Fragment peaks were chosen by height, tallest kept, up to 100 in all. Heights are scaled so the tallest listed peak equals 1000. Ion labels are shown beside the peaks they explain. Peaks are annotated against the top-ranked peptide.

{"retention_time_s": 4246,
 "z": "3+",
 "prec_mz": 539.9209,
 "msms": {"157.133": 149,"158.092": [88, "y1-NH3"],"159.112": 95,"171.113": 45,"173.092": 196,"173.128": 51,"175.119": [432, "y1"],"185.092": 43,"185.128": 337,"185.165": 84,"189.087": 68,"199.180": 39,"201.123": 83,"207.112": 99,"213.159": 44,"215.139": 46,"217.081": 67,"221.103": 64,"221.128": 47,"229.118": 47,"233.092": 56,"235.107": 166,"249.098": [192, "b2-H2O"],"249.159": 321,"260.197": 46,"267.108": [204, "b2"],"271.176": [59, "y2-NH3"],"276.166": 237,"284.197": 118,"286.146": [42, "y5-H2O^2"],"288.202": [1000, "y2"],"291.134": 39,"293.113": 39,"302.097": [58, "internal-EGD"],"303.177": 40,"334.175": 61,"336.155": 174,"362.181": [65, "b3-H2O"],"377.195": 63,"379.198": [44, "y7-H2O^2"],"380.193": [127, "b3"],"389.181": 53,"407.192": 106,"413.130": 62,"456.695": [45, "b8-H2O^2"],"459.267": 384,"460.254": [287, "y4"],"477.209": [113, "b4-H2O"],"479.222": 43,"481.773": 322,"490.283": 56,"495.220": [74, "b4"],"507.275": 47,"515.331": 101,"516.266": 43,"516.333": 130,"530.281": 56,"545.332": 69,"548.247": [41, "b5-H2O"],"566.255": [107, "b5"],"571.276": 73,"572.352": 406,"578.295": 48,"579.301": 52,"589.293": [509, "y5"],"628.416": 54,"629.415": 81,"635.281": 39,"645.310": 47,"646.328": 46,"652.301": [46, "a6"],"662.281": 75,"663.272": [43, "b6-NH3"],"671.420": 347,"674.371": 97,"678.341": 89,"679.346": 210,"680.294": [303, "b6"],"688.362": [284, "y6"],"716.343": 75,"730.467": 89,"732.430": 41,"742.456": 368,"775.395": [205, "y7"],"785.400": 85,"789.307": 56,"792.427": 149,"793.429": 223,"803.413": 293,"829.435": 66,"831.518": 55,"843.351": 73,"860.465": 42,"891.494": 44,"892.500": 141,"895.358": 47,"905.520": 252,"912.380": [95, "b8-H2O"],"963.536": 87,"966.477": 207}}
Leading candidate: EHIDANYSVEGDLR
Confidence in the match: 0.99
PTMs: none; Monoisotopic mass: 1616.7431 Da; Precursor mass error: -1.4 ppm; Cleavages seen: 11 of 13; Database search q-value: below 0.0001; Residues whose order the peaks leave open: E1-H2, G11-D12

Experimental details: Species in the dataset: Alteromonas macleodii and Ruegeria pomeroyi DSS-3. Conditions of this sample: strain: DSS-3; material: cells; medium: acetate. For digestion, trypsin was used. Instrument used: Orbitrap Fusion.